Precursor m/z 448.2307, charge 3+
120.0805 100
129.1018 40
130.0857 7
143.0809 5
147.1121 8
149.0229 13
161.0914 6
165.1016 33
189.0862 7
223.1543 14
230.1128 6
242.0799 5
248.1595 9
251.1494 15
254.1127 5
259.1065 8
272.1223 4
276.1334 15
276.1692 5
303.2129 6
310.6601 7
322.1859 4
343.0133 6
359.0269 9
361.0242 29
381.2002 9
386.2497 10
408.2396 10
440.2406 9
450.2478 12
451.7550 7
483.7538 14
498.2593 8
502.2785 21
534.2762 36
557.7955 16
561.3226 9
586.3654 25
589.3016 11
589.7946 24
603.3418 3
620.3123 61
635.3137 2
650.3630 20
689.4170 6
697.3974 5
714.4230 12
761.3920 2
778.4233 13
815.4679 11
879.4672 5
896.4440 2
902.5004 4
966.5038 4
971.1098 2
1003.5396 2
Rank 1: FQTSTQSIM[Oxidation]RK 0.99
Bonds covered: 8 of 10
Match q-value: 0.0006
Observed mass: 1341.670 Da
Explained peaks: {"120.0805": "immonium F", "129.1018": "y1-H2O", "130.0857": "y1-NH3", "147.1121": "y1", "161.0914": "internal-TS-CO", "189.0862": "internal-TS", "230.1128": "internal-QT", "259.1065": "b2-NH3", "276.1334": "b2", "303.2129": "y2", "381.2002": "y6-NH3²⁺", "386.2497": "y3-CH4SO", "408.2396": "y7-CH4SO²⁺", "440.2406": "y7²⁺", "450.2478": "y3", "451.7550": "y8-CH4SO²⁺", "483.7538": "y8²⁺", "502.2785": "y9-CH4SO²⁺", "534.2762": "y9²⁺", "586.3654": "y5-CH4SO", "589.3016": "y10-H2O²⁺", "650.3630": "y5", "714.4230": "y6-CH4SO", "761.3920": "y6-NH3", "778.4233": "y6", "815.4679": "y7-CH4SO", "879.4672": "y7", "902.5004": "y8-CH4SO", "966.5038": "y8"}
Further peaks fit a co-eluting peptide: HIAETTKDVVTK, charge 3, m/z 447.92; its peaks: y2 248.1595, b2 251.1494, b3 322.1859, y5 561.3226, y6 689.4170, b8 896.4440

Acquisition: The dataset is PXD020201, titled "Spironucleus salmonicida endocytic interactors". The specimen is from Spironucleus salmonicida. The study looks at the endocytic system of Giardia lamblia and related metamonads, including clathrin heavy chain (CHC) and light chain across lineages. For Spironucleus salmonicida, HA-tagged CHC interactors were identified by native (non-cross-linked) co-immunoprecipitation, with co-IPs from non-transgenic wild-type parasites as controls. Experimental condition: extract: native anti-HA co-immunoprecipitation eluate. The proteins had been digested by trypsin. The experiment used Orbitrap Fusion Lumos as its mass spectrometer.